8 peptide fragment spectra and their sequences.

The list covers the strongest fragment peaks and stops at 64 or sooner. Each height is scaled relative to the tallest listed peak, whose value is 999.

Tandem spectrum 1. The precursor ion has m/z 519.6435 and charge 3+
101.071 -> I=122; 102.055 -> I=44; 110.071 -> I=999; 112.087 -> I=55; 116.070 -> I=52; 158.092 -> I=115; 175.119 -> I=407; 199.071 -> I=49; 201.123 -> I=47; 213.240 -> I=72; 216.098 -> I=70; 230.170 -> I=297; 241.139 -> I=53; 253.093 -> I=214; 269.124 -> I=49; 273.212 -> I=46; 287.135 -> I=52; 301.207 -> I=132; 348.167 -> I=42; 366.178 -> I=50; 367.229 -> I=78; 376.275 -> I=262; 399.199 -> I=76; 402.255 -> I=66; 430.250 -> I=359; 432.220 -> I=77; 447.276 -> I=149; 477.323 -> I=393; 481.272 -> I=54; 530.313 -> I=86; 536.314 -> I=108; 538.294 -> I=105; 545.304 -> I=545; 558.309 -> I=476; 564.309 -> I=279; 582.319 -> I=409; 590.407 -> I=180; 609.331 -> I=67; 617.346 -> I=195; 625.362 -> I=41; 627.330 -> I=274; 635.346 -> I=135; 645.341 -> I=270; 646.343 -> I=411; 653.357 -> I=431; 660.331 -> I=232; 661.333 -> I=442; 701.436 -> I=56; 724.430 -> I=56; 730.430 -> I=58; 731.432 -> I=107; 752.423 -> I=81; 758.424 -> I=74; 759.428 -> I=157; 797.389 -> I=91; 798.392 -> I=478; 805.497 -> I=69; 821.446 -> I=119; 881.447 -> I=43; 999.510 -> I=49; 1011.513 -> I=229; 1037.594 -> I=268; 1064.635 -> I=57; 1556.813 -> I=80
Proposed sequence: [TMT6plex]-HNTAVSQLTK[TMT6plex]
P(correct): 99%
What each peak is:
101.071 -> I=122 "imm(Q)"; 102.055 -> I=44 "?"; 110.071 -> I=999 "imm(H)"; 112.087 -> I=55 "?"; 116.070 -> I=52 "?"; 158.092 -> I=115 "?"; 175.119 -> I=407 "?"; 199.071 -> I=49 "?"; 201.123 -> I=47 "?"; 213.240 -> I=72 "?"; 216.098 -> I=70 "?"; 230.170 -> I=297 "cleaved tag"; 241.139 -> I=53 "b2++"; 253.093 -> I=214 "?"; 269.124 -> I=49 "internal NTA-H2O"; 273.212 -> I=46 "?"; 287.135 -> I=52 "internal NTA"; 301.207 -> I=132 "?"; 348.167 -> I=42 "?"; 366.178 -> I=50 "?"; 367.229 -> I=78 "b1"; 376.275 -> I=262 "y1"; 399.199 -> I=76 "?"; 402.255 -> I=66 "?"; 430.250 -> I=359 "?"; 432.220 -> I=77 "?"; 447.276 -> I=149 "?"; 477.323 -> I=393 "y2"; 481.272 -> I=54 "b2"; 530.313 -> I=86 "y8-NH3++"; 536.314 -> I=108 "?"; 538.294 -> I=105 "?"; 545.304 -> I=545 "?"; 558.309 -> I=476 "?"; 564.309 -> I=279 "b3-H2O"; 582.319 -> I=409 "b3"; 590.407 -> I=180 "y3"; 609.331 -> I=67 "?"; 617.346 -> I=195 "?"; 625.362 -> I=41 "a4"; 627.330 -> I=274 "?"; 635.346 -> I=135 "b4-H2O"; 645.341 -> I=270 "?"; 646.343 -> I=411 "?"; 653.357 -> I=431 "b4"; 660.331 -> I=232 "?"; 661.333 -> I=442 "?"; 701.436 -> I=56 "y4-NH3"; 724.430 -> I=56 "a5"; 730.430 -> I=58 "?"; 731.432 -> I=107 "?"; 752.423 -> I=81 "b5"; 758.424 -> I=74 "?"; 759.428 -> I=157 "?"; 797.389 -> I=91 "?"; 798.392 -> I=478 "?"; 805.497 -> I=69 "y5"; 821.446 -> I=119 "b6-H2O"; 881.447 -> I=43 "?"; 999.510 -> I=49 "?"; 1011.513 -> I=229 "?"; 1037.594 -> I=268 "?"; 1064.635 -> I=57 "?"; 1556.813 -> I=80 "?"

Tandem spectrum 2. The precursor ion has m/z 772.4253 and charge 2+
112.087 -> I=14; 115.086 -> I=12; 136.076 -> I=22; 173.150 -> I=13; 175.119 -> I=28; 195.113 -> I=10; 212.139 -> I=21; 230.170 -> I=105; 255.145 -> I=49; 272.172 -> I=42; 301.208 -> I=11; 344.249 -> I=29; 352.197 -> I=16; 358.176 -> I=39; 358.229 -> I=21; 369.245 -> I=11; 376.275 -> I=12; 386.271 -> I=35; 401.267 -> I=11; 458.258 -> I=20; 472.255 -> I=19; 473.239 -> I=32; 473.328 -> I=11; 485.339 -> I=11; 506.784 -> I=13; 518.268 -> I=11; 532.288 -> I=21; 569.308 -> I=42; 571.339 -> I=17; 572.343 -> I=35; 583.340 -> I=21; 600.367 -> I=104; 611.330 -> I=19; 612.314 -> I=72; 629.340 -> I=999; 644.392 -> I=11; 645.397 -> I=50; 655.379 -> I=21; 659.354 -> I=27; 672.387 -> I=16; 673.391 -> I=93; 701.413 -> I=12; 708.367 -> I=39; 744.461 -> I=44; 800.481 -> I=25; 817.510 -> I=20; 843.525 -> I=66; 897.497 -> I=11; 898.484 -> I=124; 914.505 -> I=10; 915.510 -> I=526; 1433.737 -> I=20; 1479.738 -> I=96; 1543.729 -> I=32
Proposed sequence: [TMT6plex]-RVDTVDPPYPR
P(correct): 99%
What each peak is:
112.087 -> I=14 "imm(R-NH3)"; 115.086 -> I=12 "?"; 136.076 -> I=22 "imm(Y)"; 173.150 -> I=13 "?"; 175.119 -> I=28 "y1"; 195.113 -> I=10 "internal PP"; 212.139 -> I=21 "?"; 230.170 -> I=105 "cleaved tag"; 255.145 -> I=49 "y2-NH3"; 272.172 -> I=42 "y2"; 301.208 -> I=11 "?"; 344.249 -> I=29 "?"; 352.197 -> I=16 "?"; 358.176 -> I=39 "internal PPY"; 358.229 -> I=21 "?"; 369.245 -> I=11 "?"; 376.275 -> I=12 "?"; 386.271 -> I=35 "b1"; 401.267 -> I=11 "?"; 458.258 -> I=20 "b6++"; 472.255 -> I=19 "?"; 473.239 -> I=32 "?"; 473.328 -> I=11 "?"; 485.339 -> I=11 "b2"; 506.784 -> I=13 "b7++"; 518.268 -> I=11 "?"; 532.288 -> I=21 "y4"; 569.308 -> I=42 "?"; 571.339 -> I=17 "?"; 572.343 -> I=35 "?"; 583.340 -> I=21 "b3-NH3"; 600.367 -> I=104 "b3"; 611.330 -> I=19 "?"; 612.314 -> I=72 "y5-NH3"; 629.340 -> I=999 "y5"; 644.392 -> I=11 "?"; 645.397 -> I=50 "?"; 655.379 -> I=21 "?"; 659.354 -> I=27 "?"; 672.387 -> I=16 "?"; 673.391 -> I=93 "?"; 701.413 -> I=12 "b4"; 708.367 -> I=39 "?"; 744.461 -> I=44 "?"; 800.481 -> I=25 "b5"; 817.510 -> I=20 "?"; 843.525 -> I=66 "?"; 897.497 -> I=11 "b6-H2O"; 898.484 -> I=124 "b6-NH3"; 914.505 -> I=10 "?"; 915.510 -> I=526 "b6"; 1433.737 -> I=20 "?"; 1479.738 -> I=96 "?"; 1543.729 -> I=32 "?"

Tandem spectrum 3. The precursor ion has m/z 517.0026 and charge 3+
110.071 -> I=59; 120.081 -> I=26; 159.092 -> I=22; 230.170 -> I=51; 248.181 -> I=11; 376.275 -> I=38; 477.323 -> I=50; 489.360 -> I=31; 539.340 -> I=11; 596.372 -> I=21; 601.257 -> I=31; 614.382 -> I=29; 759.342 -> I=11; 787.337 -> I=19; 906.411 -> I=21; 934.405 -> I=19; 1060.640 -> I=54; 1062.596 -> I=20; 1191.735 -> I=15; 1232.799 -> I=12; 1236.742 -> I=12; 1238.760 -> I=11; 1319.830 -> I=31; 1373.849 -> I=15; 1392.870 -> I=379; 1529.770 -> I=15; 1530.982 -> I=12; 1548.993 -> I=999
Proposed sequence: [TMT6plex]-SASIK[TMT6plex]DIK[TMT6plex]
P(correct): 90%
What each peak is:
110.071 -> I=59 "?"; 120.081 -> I=26 "?"; 159.092 -> I=22 "?"; 230.170 -> I=51 "cleaved tag"; 248.181 -> I=11 "?"; 376.275 -> I=38 "y1"; 477.323 -> I=50 "?"; 489.360 -> I=31 "y2"; 539.340 -> I=11 "?"; 596.372 -> I=21 "?"; 601.257 -> I=31 "?"; 614.382 -> I=29 "?"; 759.342 -> I=11 "?"; 787.337 -> I=19 "?"; 906.411 -> I=21 "?"; 934.405 -> I=19 "?"; 1060.640 -> I=54 "b6"; 1062.596 -> I=20 "?"; 1191.735 -> I=15 "?"; 1232.799 -> I=12 "y7"; 1236.742 -> I=12 "?"; 1238.760 -> I=11 "?"; 1319.830 -> I=31 "?"; 1373.849 -> I=15 "?"; 1392.870 -> I=379 "?"; 1529.770 -> I=15 "?"; 1530.982 -> I=12 "?"; 1548.993 -> I=999 "precursor"

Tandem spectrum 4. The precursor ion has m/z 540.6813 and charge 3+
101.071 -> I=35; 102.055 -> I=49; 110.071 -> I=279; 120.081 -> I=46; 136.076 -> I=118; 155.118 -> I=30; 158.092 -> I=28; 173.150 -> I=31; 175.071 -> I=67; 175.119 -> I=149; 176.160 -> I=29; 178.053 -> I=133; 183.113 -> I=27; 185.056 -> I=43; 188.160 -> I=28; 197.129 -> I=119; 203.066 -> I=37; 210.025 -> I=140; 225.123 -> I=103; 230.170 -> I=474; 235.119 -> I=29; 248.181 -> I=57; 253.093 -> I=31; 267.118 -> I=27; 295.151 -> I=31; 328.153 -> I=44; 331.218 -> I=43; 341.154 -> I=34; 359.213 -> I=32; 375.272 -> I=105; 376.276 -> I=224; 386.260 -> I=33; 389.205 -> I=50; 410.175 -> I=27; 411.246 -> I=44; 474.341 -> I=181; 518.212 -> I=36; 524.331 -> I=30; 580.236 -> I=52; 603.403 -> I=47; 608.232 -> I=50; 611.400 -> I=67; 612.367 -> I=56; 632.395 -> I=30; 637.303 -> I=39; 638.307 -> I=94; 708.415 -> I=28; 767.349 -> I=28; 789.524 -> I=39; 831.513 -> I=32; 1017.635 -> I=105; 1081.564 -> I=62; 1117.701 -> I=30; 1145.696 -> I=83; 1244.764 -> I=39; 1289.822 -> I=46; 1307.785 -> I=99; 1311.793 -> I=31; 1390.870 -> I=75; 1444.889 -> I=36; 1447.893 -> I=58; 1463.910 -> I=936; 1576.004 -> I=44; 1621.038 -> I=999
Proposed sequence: [TMT6plex]-TTK[TMT6plex]VEQVK[TMT6plex]
P(correct): 90%
What each peak is:
101.071 -> I=35 "imm(Q)"; 102.055 -> I=49 "imm(E)"; 110.071 -> I=279 "?"; 120.081 -> I=46 "?"; 136.076 -> I=118 "?"; 155.118 -> I=30 "?"; 158.092 -> I=28 "?"; 173.150 -> I=31 "?"; 175.071 -> I=67 "?"; 175.119 -> I=149 "?"; 176.160 -> I=29 "?"; 178.053 -> I=133 "?"; 183.113 -> I=27 "?"; 185.056 -> I=43 "?"; 188.160 -> I=28 "?"; 197.129 -> I=119 "?"; 203.066 -> I=37 "?"; 210.025 -> I=140 "?"; 225.123 -> I=103 "?"; 230.170 -> I=474 "cleaved tag"; 235.119 -> I=29 "?"; 248.181 -> I=57 "?"; 253.093 -> I=31 "?"; 267.118 -> I=27 "?"; 295.151 -> I=31 "?"; 328.153 -> I=44 "?"; 331.218 -> I=43 "b1"; 341.154 -> I=34 "?"; 359.213 -> I=32 "?"; 375.272 -> I=105 "?"; 376.276 -> I=224 "y1"; 386.260 -> I=33 "b3-H2O++"; 389.205 -> I=50 "?"; 410.175 -> I=27 "?"; 411.246 -> I=44 "?"; 474.341 -> I=181 "?"; 518.212 -> I=36 "?"; 524.331 -> I=30 "?"; 580.236 -> I=52 "?"; 603.403 -> I=47 "y3"; 608.232 -> I=50 "?"; 611.400 -> I=67 "?"; 612.367 -> I=56 "?"; 632.395 -> I=30 "?"; 637.303 -> I=39 "?"; 638.307 -> I=94 "?"; 708.415 -> I=28 "?"; 767.349 -> I=28 "?"; 789.524 -> I=39 "b3"; 831.513 -> I=32 "y5"; 1017.635 -> I=105 "b5"; 1081.564 -> I=62 "?"; 1117.701 -> I=30 "a6"; 1145.696 -> I=83 "b6"; 1244.764 -> I=39 "b7"; 1289.822 -> I=46 "y7"; 1307.785 -> I=99 "?"; 1311.793 -> I=31 "?"; 1390.870 -> I=75 "?"; 1444.889 -> I=36 "?"; 1447.893 -> I=58 "?"; 1463.910 -> I=936 "?"; 1576.004 -> I=44 "?"; 1621.038 -> I=999 "?"

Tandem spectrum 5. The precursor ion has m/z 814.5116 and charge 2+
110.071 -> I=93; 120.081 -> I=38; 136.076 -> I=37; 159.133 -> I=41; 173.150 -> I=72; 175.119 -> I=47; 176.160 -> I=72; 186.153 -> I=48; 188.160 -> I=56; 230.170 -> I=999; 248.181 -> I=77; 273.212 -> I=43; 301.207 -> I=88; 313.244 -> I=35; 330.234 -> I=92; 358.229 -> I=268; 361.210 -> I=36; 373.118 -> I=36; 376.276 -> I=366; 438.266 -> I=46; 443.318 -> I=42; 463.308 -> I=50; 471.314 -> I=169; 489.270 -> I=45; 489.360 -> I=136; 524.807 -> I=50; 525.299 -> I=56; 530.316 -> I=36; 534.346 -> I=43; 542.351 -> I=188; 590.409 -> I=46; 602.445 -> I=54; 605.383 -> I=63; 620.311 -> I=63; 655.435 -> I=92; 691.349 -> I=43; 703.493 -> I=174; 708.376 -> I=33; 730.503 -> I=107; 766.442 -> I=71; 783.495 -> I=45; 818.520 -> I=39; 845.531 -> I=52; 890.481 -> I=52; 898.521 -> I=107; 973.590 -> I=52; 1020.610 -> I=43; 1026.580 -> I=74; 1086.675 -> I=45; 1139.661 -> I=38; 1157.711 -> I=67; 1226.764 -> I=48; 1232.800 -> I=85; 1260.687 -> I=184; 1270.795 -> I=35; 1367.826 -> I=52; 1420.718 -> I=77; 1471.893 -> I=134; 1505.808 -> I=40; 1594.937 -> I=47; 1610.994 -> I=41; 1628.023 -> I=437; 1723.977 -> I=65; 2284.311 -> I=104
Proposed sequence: [TMT6plex]-QIALQDQLLK[TMT6plex]
P(correct): 99%
What each peak is:
110.071 -> I=93 "?"; 120.081 -> I=38 "?"; 136.076 -> I=37 "?"; 159.133 -> I=41 "?"; 173.150 -> I=72 "?"; 175.119 -> I=47 "?"; 176.160 -> I=72 "?"; 186.153 -> I=48 "?"; 188.160 -> I=56 "?"; 230.170 -> I=999 "cleaved tag"; 248.181 -> I=77 "?"; 273.212 -> I=43 "?"; 301.207 -> I=88 "?"; 313.244 -> I=35 "?"; 330.234 -> I=92 "a1"; 358.229 -> I=268 "b1"; 361.210 -> I=36 "?"; 373.118 -> I=36 "?"; 376.276 -> I=366 "y1"; 438.266 -> I=46 "?"; 443.318 -> I=42 "a2"; 463.308 -> I=50 "?"; 471.314 -> I=169 "b2"; 489.270 -> I=45 "?"; 489.360 -> I=136 "y2"; 524.807 -> I=50 "?"; 525.299 -> I=56 "?"; 530.316 -> I=36 "?"; 534.346 -> I=43 "?"; 542.351 -> I=188 "b3"; 590.409 -> I=46 "?"; 602.445 -> I=54 "y3"; 605.383 -> I=63 "?"; 620.311 -> I=63 "?"; 655.435 -> I=92 "b4"; 691.349 -> I=43 "?"; 703.493 -> I=174 "?"; 708.376 -> I=33 "?"; 730.503 -> I=107 "y4"; 766.442 -> I=71 "?"; 783.495 -> I=45 "b5"; 818.520 -> I=39 "?"; 845.531 -> I=52 "y5"; 890.481 -> I=52 "?"; 898.521 -> I=107 "b6"; 973.590 -> I=52 "y6"; 1020.610 -> I=43 "?"; 1026.580 -> I=74 "b7"; 1086.675 -> I=45 "y7"; 1139.661 -> I=38 "b8"; 1157.711 -> I=67 "y8"; 1226.764 -> I=48 "?"; 1232.800 -> I=85 "?"; 1260.687 -> I=184 "?"; 1270.795 -> I=35 "y9"; 1367.826 -> I=52 "?"; 1420.718 -> I=77 "?"; 1471.893 -> I=134 "?"; 1505.808 -> I=40 "?"; 1594.937 -> I=47 "?"; 1610.994 -> I=41 "?"; 1628.023 -> I=437 "precursor"; 1723.977 -> I=65 "?"; 2284.311 -> I=104 "?"

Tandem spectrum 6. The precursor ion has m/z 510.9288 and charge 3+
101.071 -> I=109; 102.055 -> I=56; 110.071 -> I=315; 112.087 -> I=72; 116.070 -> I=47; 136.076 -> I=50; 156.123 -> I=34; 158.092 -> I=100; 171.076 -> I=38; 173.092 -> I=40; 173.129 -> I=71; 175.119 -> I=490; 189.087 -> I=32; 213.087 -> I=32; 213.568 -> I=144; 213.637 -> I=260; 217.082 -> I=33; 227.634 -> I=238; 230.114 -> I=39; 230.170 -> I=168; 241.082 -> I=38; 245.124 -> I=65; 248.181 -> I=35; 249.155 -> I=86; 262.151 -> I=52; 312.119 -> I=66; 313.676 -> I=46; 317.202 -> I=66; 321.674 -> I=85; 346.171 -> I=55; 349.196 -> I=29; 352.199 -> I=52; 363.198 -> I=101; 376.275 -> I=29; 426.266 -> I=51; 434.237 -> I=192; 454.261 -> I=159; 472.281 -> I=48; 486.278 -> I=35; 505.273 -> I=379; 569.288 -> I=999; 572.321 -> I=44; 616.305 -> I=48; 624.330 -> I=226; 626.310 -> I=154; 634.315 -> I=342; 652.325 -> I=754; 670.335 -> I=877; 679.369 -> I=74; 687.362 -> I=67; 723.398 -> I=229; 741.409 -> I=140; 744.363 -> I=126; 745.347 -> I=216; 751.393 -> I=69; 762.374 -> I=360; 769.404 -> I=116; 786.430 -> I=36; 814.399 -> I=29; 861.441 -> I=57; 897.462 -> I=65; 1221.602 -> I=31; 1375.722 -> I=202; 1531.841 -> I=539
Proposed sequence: [TMT6plex]-SHDTVQEAATSR
P(correct): 99%
What each peak is:
101.071 -> I=109 "imm(Q)"; 102.055 -> I=56 "imm(E)"; 110.071 -> I=315 "imm(H)"; 112.087 -> I=72 "imm(R-NH3)"; 116.070 -> I=47 "?"; 136.076 -> I=50 "?"; 156.123 -> I=34 "?"; 158.092 -> I=100 "y1-NH3"; 171.076 -> I=38 "internal TS-H2O"; 173.092 -> I=40 "internal AT"; 173.129 -> I=71 "?"; 175.119 -> I=490 "y1"; 189.087 -> I=32 "internal TS"; 213.087 -> I=32 "?"; 213.568 -> I=144 "?"; 213.637 -> I=260 "?"; 217.082 -> I=33 "internal DT"; 227.634 -> I=238 "b2++"; 230.114 -> I=39 "?"; 230.170 -> I=168 "cleaved tag"; 241.082 -> I=38 "?"; 245.124 -> I=65 "y2-NH3"; 248.181 -> I=35 "?"; 249.155 -> I=86 "?"; 262.151 -> I=52 "y2"; 312.119 -> I=66 "?"; 313.676 -> I=46 "?"; 317.202 -> I=66 "b1"; 321.674 -> I=85 "?"; 346.171 -> I=55 "y3-NH3"; 349.196 -> I=29 "?"; 352.199 -> I=52 "?"; 363.198 -> I=101 "y3"; 376.275 -> I=29 "?"; 426.266 -> I=51 "a2"; 434.237 -> I=192 "y4"; 454.261 -> I=159 "b2"; 472.281 -> I=48 "?"; 486.278 -> I=35 "?"; 505.273 -> I=379 "y5"; 569.288 -> I=999 "b3"; 572.321 -> I=44 "?"; 616.305 -> I=48 "y6-H2O"; 624.330 -> I=226 "?"; 626.310 -> I=154 "b10-H2O++"; 634.315 -> I=342 "y6"; 652.325 -> I=754 "b4-H2O"; 670.335 -> I=877 "b4"; 679.369 -> I=74 "?"; 687.362 -> I=67 "?"; 723.398 -> I=229 "?"; 741.409 -> I=140 "a5"; 744.363 -> I=126 "y7-H2O"; 745.347 -> I=216 "y7-NH3"; 751.393 -> I=69 "b5-H2O"; 762.374 -> I=360 "y7"; 769.404 -> I=116 "b5"; 786.430 -> I=36 "?"; 814.399 -> I=29 "?"; 861.441 -> I=57 "y8"; 897.462 -> I=65 "b6"; 1221.602 -> I=31 "?"; 1375.722 -> I=202 "?"; 1531.841 -> I=539 "?"

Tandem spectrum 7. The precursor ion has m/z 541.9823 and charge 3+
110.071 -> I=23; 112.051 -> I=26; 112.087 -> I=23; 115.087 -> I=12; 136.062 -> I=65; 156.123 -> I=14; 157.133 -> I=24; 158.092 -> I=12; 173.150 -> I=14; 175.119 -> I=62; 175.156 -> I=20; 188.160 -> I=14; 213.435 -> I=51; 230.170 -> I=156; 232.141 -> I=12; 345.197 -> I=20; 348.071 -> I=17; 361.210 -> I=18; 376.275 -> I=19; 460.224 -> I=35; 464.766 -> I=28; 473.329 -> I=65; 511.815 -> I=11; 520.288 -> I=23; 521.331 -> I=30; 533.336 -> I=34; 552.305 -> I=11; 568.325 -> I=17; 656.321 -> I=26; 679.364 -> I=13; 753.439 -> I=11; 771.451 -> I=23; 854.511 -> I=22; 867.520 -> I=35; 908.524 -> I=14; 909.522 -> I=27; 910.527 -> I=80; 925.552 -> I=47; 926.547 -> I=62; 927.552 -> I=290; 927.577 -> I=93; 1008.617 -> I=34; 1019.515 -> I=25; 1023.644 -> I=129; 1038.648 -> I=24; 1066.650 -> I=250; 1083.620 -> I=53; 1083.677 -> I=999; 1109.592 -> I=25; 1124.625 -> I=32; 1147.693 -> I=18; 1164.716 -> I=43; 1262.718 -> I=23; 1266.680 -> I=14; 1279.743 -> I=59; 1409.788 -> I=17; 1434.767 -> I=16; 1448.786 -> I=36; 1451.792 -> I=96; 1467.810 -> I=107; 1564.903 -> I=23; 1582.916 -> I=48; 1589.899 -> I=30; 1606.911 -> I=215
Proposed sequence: [TMT6plex]-DDRGPPQRPK[TMT6plex]
P(correct): 90%
What each peak is:
110.071 -> I=23 "?"; 112.051 -> I=26 "?"; 112.087 -> I=23 "imm(R-NH3)"; 115.087 -> I=12 "?"; 136.062 -> I=65 "?"; 156.123 -> I=14 "?"; 157.133 -> I=24 "?"; 158.092 -> I=12 "?"; 173.150 -> I=14 "?"; 175.119 -> I=62 "?"; 175.156 -> I=20 "?"; 188.160 -> I=14 "?"; 213.435 -> I=51 "?"; 230.170 -> I=156 "cleaved tag"; 232.141 -> I=12 "?"; 345.197 -> I=20 "b1"; 348.071 -> I=17 "?"; 361.210 -> I=18 "?"; 376.275 -> I=19 "y1"; 460.224 -> I=35 "b2"; 464.766 -> I=28 "?"; 473.329 -> I=65 "y2"; 511.815 -> I=11 "?"; 520.288 -> I=23 "?"; 521.331 -> I=30 "?"; 533.336 -> I=34 "?"; 552.305 -> I=11 "?"; 568.325 -> I=17 "?"; 656.321 -> I=26 "b4-NH3"; 679.364 -> I=13 "?"; 753.439 -> I=11 "?"; 771.451 -> I=23 "?"; 854.511 -> I=22 "?"; 867.520 -> I=35 "?"; 908.524 -> I=14 "?"; 909.522 -> I=27 "?"; 910.527 -> I=80 "?"; 925.552 -> I=47 "?"; 926.547 -> I=62 "?"; 927.552 -> I=290 "?"; 927.577 -> I=93 "?"; 1008.617 -> I=34 "y7"; 1019.515 -> I=25 "?"; 1023.644 -> I=129 "?"; 1038.648 -> I=24 "?"; 1066.650 -> I=250 "?"; 1083.620 -> I=53 "?"; 1083.677 -> I=999 "?"; 1109.592 -> I=25 "?"; 1124.625 -> I=32 "?"; 1147.693 -> I=18 "y8-NH3"; 1164.716 -> I=43 "y8"; 1262.718 -> I=23 "y9-NH3"; 1266.680 -> I=14 "?"; 1279.743 -> I=59 "y9"; 1409.788 -> I=17 "?"; 1434.767 -> I=16 "?"; 1448.786 -> I=36 "?"; 1451.792 -> I=96 "?"; 1467.810 -> I=107 "?"; 1564.903 -> I=23 "?"; 1582.916 -> I=48 "?"; 1589.899 -> I=30 "?"; 1606.911 -> I=215 "?"

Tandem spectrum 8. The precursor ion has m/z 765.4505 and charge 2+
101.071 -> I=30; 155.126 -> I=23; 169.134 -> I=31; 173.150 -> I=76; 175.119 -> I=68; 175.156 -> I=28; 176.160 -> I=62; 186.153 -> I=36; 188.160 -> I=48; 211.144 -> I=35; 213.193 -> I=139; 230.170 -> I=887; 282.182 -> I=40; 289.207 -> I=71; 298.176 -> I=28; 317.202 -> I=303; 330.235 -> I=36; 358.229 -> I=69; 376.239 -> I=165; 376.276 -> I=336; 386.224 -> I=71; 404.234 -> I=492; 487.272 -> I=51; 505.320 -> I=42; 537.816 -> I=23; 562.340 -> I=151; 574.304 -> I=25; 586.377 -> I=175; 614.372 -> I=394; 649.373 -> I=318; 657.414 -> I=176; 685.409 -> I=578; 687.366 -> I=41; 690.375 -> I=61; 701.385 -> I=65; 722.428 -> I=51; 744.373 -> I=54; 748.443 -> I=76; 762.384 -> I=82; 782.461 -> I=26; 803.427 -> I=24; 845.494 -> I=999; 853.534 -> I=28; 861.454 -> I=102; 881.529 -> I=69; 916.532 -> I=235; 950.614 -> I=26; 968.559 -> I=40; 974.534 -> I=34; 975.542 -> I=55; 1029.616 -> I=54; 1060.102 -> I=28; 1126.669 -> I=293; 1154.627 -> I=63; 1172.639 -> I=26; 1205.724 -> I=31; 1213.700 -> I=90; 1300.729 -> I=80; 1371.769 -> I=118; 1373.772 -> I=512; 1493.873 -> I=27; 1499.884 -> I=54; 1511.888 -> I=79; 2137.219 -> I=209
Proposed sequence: [TMT6plex]-SSPLAPVSGEK[TMT6plex]
P(correct): 99%
What each peak is:
101.071 -> I=30 "?"; 155.126 -> I=23 "?"; 169.134 -> I=31 "?"; 173.150 -> I=76 "?"; 175.119 -> I=68 "?"; 175.156 -> I=28 "?"; 176.160 -> I=62 "?"; 186.153 -> I=36 "?"; 188.160 -> I=48 "?"; 211.144 -> I=35 "internal PL"; 213.193 -> I=139 "?"; 230.170 -> I=887 "cleaved tag"; 282.182 -> I=40 "internal PLA"; 289.207 -> I=71 "a1"; 298.176 -> I=28 "internal SPL"; 317.202 -> I=303 "b1"; 330.235 -> I=36 "?"; 358.229 -> I=69 "?"; 376.239 -> I=165 "a2"; 376.276 -> I=336 "y1"; 386.224 -> I=71 "b2-H2O"; 404.234 -> I=492 "b2"; 487.272 -> I=51 "?"; 505.320 -> I=42 "y2"; 537.816 -> I=23 "?"; 562.340 -> I=151 "y3"; 574.304 -> I=25 "?"; 586.377 -> I=175 "a4"; 614.372 -> I=394 "b4"; 649.373 -> I=318 "y4"; 657.414 -> I=176 "a5"; 685.409 -> I=578 "b5"; 687.366 -> I=41 "?"; 690.375 -> I=61 "?"; 701.385 -> I=65 "?"; 722.428 -> I=51 "?"; 744.373 -> I=54 "?"; 748.443 -> I=76 "y5"; 762.384 -> I=82 "?"; 782.461 -> I=26 "b6"; 803.427 -> I=24 "?"; 845.494 -> I=999 "y6"; 853.534 -> I=28 "a7"; 861.454 -> I=102 "?"; 881.529 -> I=69 "b7"; 916.532 -> I=235 "y7"; 950.614 -> I=26 "?"; 968.559 -> I=40 "b8"; 974.534 -> I=34 "?"; 975.542 -> I=55 "?"; 1029.616 -> I=54 "y8"; 1060.102 -> I=28 "?"; 1126.669 -> I=293 "y9"; 1154.627 -> I=63 "b10"; 1172.639 -> I=26 "?"; 1205.724 -> I=31 "?"; 1213.700 -> I=90 "y10"; 1300.729 -> I=80 "?"; 1371.769 -> I=118 "?"; 1373.772 -> I=512 "?"; 1493.873 -> I=27 "?"; 1499.884 -> I=54 "?"; 1511.888 -> I=79 "?"; 2137.219 -> I=209 "?"

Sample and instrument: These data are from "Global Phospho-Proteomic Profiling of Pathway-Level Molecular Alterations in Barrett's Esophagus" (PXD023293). Origin (species): Homo sapiens. Pilot study mapping proteome and phosphoproteome changes in Barrett's esophagus lesions versus paired adjacent normal squamous tissue and biopsies from non-Barrett's patients. Two cohorts of ten biopsies each (discovery, deeply fractionated; validation, shallow) were TMT-multiplexed, with phosphopeptide enrichment. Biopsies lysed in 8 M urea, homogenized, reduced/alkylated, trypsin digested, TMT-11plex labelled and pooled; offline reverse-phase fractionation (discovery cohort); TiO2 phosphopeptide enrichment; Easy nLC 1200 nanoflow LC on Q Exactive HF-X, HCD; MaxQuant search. Protein cleavage by trypsin. Data were collected on Q Exactive HF-X. These are deconvoluted peaks, so an ion of higher charge, the precursor included, can appear at its 1+ m/z.